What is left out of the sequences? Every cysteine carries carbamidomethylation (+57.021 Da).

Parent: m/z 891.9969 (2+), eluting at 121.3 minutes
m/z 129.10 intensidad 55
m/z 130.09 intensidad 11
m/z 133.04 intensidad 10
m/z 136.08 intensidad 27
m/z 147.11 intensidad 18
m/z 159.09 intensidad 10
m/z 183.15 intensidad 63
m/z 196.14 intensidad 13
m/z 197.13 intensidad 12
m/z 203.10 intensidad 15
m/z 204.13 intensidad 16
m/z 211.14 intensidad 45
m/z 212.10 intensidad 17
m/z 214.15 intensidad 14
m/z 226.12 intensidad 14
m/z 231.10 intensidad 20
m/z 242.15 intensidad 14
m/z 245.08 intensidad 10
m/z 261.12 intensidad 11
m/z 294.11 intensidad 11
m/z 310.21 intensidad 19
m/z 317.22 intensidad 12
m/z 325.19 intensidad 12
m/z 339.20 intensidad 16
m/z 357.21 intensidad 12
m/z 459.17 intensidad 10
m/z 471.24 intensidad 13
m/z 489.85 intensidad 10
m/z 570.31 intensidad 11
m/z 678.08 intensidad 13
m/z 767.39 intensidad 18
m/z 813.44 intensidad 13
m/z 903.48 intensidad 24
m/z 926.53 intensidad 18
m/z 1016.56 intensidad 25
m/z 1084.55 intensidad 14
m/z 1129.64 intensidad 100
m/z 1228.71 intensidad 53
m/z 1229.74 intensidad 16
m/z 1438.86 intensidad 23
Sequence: TENPLVLIDEVDKIGK, probability 99%
Mods: none | Formula: C79H135N19O27 | Calculated mass: 1781.9775 Da | Share of listed intensity explained: 48% | Cleavages seen: 8 of 15 | Precursor neutral mass: 1781.979 Da
Interpreted peaks: [(147.11, "y1"), (204.13, "y2"), (317.22, "y3"), (903.48, "y8"), (1016.56, "y9"), (1129.64, "y10"), (1228.71, "y11"), (231.10, "b2"), (129.10, "y1-H2O"), (130.09, "y1-NH3"), (203.10, "a2"), (310.21, "int(PLV)"), (325.19, "int(NPL)"), (357.21, "int(DKI)"), (471.24, "int(LIDE)")]

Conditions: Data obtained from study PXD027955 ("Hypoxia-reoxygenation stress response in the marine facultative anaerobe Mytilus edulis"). Derived from Mytilus edulis. Experimental condition: material: digestive gland mitochondria; extract: phosphoprotein enrichment; treatment: normoxic control. enzyme=trypsin. Spectrometer: Q Exactive.